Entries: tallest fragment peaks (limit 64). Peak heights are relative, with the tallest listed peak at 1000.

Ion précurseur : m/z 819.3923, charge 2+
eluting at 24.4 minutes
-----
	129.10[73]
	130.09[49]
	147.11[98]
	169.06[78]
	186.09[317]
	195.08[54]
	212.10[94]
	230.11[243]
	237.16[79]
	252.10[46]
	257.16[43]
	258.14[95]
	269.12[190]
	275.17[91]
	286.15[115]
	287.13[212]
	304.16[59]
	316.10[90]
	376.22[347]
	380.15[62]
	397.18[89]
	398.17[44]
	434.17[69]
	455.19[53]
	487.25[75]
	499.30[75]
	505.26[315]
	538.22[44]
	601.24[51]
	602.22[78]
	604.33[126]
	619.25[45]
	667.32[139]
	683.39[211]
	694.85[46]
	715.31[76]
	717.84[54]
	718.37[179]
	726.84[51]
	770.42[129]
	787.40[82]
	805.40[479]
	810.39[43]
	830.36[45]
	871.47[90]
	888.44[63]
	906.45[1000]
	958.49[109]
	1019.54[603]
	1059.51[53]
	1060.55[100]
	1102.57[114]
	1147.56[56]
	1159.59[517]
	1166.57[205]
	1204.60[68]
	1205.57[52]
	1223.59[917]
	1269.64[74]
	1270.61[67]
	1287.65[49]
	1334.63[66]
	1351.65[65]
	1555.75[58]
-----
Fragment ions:
- 906.45: y8
- 1223.59: y11
- 1019.54: y9
- 1159.59: y11-CH4SO
- 805.40: y7
- 376.22: y3
- 186.09: b2
- 505.26: y4
- 230.11: int(TQ)
- 287.13: b3
- 1166.57: y10
- 269.12: b3-H2O
- 718.37: y6
- 667.32: y12-H2O^2
- 604.33: y5
- 1102.57: y10-CH4SO
- 147.11: y1
- 258.14: y2-NH3
- 212.10: int(TQ-H2O)
- 275.17: y2
- 397.18: b4-H2O
- 787.40: y7-H2O
- 602.22: b6-NH3
- 169.06: b2-NH3
- 715.31: b7-NH3
- 487.25: y4-H2O
- 129.10: y1-H2O
- 434.17: int(TQGM[+15.9949])
- 1334.63: y12-NH3
- 1351.65: y12
- 888.44: y8-H2O
- 717.84: y13-H2O^2
- 455.19: b5-NH3
- 1205.57: y11-H2O
- 601.24: b6-H2O
- 130.09: y1-NH3
- 1287.65: y12-CH4SO
- 619.25: b6
- 398.17: b4-NH3
- 257.16: y2-H2O
- 810.39: p-H2O^2
ID: ANTQGM[+15.9949]ITSNVETQK - secure
Theoretical neutral mass: 1636.7726 Da
Error: -1.6 ppm
Cleavages seen: 13 of 14
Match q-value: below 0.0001
Measured neutral mass: 1636.770 Da
Order not fixed by the main ion series: A1-N2

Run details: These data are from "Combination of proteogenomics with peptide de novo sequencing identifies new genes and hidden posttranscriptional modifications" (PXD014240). The sample is from Sordaria macrospora. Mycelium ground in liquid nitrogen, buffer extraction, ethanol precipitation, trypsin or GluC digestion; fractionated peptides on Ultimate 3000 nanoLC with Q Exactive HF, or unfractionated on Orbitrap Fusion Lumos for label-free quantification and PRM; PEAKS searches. The sample: strain: R19027 (wild type); genotype: wild type; genome: PRJNA391581; material: mycelium; time: 7 days; medium: BMM liquid medium; method: trypsin digestion, pH 8. Digestion: trypsin.